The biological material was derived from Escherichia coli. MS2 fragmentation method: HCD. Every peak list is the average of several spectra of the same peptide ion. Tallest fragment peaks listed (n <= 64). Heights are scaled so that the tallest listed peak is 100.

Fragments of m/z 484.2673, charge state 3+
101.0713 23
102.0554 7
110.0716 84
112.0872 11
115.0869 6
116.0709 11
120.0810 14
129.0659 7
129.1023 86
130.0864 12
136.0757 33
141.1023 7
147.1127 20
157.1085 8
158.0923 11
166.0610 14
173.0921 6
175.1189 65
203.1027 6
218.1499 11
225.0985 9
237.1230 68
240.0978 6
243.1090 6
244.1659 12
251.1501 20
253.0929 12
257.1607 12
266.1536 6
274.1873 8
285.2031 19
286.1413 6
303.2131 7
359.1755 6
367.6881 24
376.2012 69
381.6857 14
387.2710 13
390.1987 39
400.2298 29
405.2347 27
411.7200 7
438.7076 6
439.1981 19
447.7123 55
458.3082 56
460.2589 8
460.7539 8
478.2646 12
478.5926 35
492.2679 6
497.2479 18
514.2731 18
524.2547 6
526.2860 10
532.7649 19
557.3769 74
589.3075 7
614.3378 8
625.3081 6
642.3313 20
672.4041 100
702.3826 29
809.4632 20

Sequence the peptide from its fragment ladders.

At charge 3+, a precursor m/z of 484.2673 gives a neutral mass of 1449.780 Da.

y fragments, read from the C-terminus, starting with one water and one proton (19.018):
y1 175.1189: +156.1011 = R
y2 274.1873: +99.0684 = V
y3 387.2710: +113.0837 = L/I
y4 458.3082: +71.0372 = A
y5 557.3769: +99.0687 = V
y6 672.4041: +115.0272 = D
y7 809.4632: +137.0591 = H
MH+ - last y ion: 641.32 = a gap of unknown composition

b ions read from the N-terminal end; the starting point is a proton (1.007):
b2 285.2031: +284.1958 = perhaps K + R (order unknown)
b3 400.2298: +115.0267 = a gap consistent with D
b4 514.2731: +114.0433 = N
b5 642.3313: +128.0582 = Q

From these steps alone: (284.1958 Da)(115.0267 Da)NQHDVALVR. Leu and Ile weigh the same, so both are written L.

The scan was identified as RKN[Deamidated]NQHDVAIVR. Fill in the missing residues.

RK accounts for the 284.1958 gap (calc. 284.196).
N[Deamidated] accounts for the 115.0267 gap (calc. 115.027).
Total: 1449.780 Da calculated, 1449.780 Da from the precursor.

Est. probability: 0.95
Peaks accounted for:
175.1189: y1
274.1873: y2
387.2710: y3
458.3082: y4
557.3769: y5
672.4041: y6
809.4632: y7
405.2347: y7(2+)
526.2860: y9(2+)
285.2031: b2
400.2298: b3
514.2731: b4
642.3313: b5
390.1987: b6(2+)
447.7123: b7(2+)
497.2479: b8(2+)
532.7649: b9(2+)
589.3075: b10(2+)
157.1085: y1-H2O
158.0923: y1-NH3
257.1607: y2-NH3
460.2589: y8-H2O(2+)
460.7539: y8-NH3(2+)
625.3081: b5-NH3
381.6857: b6-NH3(2+)
438.7076: b7-H2O(2+)
439.1981: b7-NH3(2+)
524.2547: b9-NH3(2+)
614.3378: a5
478.2646: p-H2O(3+)
478.5926: p-NH3(3+)
225.0985: int(HD-CO)
243.1090: int(NQ)
253.0929: int(HD)
286.1413: int(DVA)
101.0713: imm Q
110.0716: imm H
112.0872: imm R-NH3